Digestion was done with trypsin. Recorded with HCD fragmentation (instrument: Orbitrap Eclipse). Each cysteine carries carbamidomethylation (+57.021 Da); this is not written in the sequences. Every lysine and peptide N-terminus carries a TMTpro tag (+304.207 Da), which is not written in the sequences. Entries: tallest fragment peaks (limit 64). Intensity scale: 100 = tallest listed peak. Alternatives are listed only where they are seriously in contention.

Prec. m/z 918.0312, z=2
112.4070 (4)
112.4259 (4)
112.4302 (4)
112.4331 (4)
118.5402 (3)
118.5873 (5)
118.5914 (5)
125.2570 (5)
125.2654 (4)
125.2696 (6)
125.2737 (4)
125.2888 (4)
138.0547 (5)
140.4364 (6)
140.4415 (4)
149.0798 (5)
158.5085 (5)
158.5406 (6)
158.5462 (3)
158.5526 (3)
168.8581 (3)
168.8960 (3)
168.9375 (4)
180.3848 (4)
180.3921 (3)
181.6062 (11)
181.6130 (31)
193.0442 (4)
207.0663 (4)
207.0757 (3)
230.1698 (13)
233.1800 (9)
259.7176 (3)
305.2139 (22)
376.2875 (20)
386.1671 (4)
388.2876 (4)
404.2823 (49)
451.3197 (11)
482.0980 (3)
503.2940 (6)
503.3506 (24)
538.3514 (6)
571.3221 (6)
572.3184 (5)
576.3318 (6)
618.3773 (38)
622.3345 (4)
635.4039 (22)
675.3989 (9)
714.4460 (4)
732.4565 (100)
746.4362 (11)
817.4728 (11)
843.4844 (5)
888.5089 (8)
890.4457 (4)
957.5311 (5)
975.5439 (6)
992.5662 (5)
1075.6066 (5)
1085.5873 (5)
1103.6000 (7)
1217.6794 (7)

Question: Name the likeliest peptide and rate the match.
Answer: VVN(+0.98)GAAASQPPSK (secure, 99%)

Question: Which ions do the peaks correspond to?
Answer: 305.2139 (tag ion), 376.2875 (a1), 404.2823 (b1), 451.3197 (y1), 503.3506 (b2), 538.3514 (y2), 572.3184 (y9-NH3++), 618.3773 (b3), 635.4039 (y3), 675.3989 (b4), 714.4460 (y4-H2O), 732.4565 (y4), 746.4362 (b5), 817.4728 (b6), 843.4844 (y5-NH3), 888.5089 (b7), 957.5311 (b8-H2O), 975.5439 (b8), 1075.6066 (a9), 1085.5873 (b9-H2O), 1103.6000 (b9), 1217.6794 (y10)

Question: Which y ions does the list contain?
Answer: y1, y2, y3, y4 and y10.

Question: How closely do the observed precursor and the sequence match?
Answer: The theoretical m/z is 918.0296, which gives an error of +1.8 ppm.

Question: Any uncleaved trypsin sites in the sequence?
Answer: Missed sites: 0.